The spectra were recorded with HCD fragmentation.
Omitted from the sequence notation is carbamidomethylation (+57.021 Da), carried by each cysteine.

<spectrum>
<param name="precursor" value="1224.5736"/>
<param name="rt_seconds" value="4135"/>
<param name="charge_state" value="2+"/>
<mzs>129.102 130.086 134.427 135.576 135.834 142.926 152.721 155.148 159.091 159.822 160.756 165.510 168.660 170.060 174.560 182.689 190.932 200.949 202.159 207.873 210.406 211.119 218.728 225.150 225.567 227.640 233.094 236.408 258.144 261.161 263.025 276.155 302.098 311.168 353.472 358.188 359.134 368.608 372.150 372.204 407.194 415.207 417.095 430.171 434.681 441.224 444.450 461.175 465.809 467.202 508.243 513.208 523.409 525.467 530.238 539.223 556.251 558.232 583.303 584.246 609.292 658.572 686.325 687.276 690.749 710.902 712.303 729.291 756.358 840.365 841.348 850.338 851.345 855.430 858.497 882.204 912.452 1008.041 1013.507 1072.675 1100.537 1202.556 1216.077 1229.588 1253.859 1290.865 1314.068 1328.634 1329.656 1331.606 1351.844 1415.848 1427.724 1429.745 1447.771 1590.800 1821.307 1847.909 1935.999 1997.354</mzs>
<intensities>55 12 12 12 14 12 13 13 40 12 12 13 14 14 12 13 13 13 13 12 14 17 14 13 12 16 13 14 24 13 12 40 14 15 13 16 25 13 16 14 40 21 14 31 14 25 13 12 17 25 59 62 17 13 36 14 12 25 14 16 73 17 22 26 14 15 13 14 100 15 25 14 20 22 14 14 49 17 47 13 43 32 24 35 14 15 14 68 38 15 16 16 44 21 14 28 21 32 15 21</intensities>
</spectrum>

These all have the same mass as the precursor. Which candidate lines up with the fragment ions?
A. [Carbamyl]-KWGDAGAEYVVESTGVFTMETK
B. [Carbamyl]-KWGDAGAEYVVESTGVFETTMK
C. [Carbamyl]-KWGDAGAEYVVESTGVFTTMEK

The answer is C. Match counts for b and y ions: 15 for A, 14 for B and 17 for C.

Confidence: secure, 98%
Matched peaks: 756.36 y6, 609.29 y5, 1328.63 y12, 513.21 b4-NH3, 508.24 y4, 129.10 y1-H2O, 912.45 y8, 1013.51 y9, 1427.72 y13, 1100.54 y10, 276.16 y2, 159.09 immonium W, 407.19 y3, 530.24 b4, 1229.59 y11, 1202.56 b11-NH3, 1847.91 y17, 430.17 internal-WGDA, 1590.80 y14, 841.35 b8-NH3, 359.13 internal-WGD, 1216.08 parent-NH3++, 258.14 y2-H2O, 855.43 y7, 415.21 b3, 358.19 b2, 584.25 b5-NH3, 1331.61 b12-NH3, 840.37 b8-H2O, 712.30 b7-NH3, 233.09 internal-TM, 130.09 y1-NH3